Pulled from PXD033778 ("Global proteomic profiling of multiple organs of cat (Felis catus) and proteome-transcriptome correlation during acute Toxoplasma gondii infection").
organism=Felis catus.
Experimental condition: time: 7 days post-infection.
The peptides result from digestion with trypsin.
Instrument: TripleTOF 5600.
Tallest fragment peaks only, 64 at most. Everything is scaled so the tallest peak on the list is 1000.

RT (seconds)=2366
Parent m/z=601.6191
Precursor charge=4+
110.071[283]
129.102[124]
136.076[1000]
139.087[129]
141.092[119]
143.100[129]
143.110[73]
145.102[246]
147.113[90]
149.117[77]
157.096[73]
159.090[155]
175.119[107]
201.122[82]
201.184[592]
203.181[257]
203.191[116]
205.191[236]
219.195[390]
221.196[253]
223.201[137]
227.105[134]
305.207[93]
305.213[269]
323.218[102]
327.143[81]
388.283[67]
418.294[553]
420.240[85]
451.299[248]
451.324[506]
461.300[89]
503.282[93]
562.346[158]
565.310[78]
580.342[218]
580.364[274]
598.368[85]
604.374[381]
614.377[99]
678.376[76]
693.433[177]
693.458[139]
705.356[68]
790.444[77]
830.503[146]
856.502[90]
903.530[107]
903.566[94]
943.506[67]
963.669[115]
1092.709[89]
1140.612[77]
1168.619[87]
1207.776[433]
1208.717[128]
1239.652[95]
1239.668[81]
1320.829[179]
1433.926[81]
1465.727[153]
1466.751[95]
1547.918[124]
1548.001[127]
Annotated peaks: y1 +K[iTRAQ8plex] at 451.324 | y2 +E at 580.364 | y3 +L at 693.433 | y4 +Y at 856.502 | b1 +[iTRAQ8plex]-I at 418.294 | b3 +LK[iTRAQ8plex] at 963.669 | b4 +E at 1092.709 | b5++ +D at 604.374 | b6 +I at 1320.829 | b7 +L at 1433.926 | y2-H2O at 562.346 | y4-NH3++ at 420.240 | b10-H2O++ at 903.566 | imm(Y) at 136.076 | cleaved tag at 305.213
Peptide: [iTRAQ8plex]-ILK[iTRAQ8plex]EDILNYLEK[iTRAQ8plex] (prob. 99%)
Mass error: -3.3 ppm
Cleavages seen: 10 of 11
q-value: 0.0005
Protein match: Dihydrolipoamide acetyltransferase component of pyruvate dehydrogenase complex (DBT, A0ABI7YYP4)
Location: 207-218
Protein's organism: Felis catus